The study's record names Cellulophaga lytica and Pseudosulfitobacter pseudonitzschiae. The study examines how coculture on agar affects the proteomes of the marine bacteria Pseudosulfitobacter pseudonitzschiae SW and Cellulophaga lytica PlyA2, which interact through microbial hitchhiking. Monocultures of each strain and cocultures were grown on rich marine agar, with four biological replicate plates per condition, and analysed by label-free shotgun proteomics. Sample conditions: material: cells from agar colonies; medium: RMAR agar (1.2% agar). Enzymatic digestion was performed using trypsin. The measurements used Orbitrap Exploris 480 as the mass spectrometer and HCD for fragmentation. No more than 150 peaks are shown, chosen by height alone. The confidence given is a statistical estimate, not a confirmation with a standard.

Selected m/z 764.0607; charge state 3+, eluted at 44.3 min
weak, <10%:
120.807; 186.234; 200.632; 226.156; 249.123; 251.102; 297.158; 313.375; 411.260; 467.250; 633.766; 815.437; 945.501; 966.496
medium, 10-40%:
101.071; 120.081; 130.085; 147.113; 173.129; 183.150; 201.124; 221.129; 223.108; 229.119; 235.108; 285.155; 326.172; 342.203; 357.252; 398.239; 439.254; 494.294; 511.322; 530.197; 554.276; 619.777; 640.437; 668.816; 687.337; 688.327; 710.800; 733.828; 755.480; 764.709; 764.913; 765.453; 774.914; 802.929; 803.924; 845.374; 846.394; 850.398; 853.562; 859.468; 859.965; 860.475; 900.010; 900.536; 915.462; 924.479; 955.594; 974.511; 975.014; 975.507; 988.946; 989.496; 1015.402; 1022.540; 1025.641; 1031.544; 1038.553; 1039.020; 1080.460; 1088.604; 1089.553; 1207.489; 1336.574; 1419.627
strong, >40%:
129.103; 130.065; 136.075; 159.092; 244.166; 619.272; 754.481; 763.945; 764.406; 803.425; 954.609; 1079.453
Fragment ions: [(147.113, "y1"), (244.166, "y2"), (357.252, "y3"), (640.437, "y6"), (754.481, "y7"), (853.562, "y8"), (954.609, "y9"), (1025.641, "y10"), (251.102, "b2"), (687.337, "b5"), (850.398, "b6"), (1079.453, "b8"), (1336.574, "b10"), (129.103, "y1-H2O"), (130.085, "y1-NH3"), (226.156, "y2-H2O"), (1419.627, "b11-H2O"), (710.800, "b11-NH3 2+"), (845.374, "b14-H2O 2+"), (223.108, "a2"), (285.155, "internal-NGL"), (398.239, "internal-NGLL"), (530.197, "internal-HYND"), (136.075, "imm(Y)"), (159.092, "imm(W)"), (755.480, "y7 M+1"), (1080.460, "b8 M+1")]
Proposed sequence: YSWIHYNDWATVNGLLLPK
Match probability: 99%
Formula: C110H156N26O28; Theoretical neutral mass: 2289.1582 Da; Precursor error: +0.9 ppm; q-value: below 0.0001; Species: Cellulophaga lytica; Order taken from the database: Y1-S2, W3-H5, N7-D8, G14-L16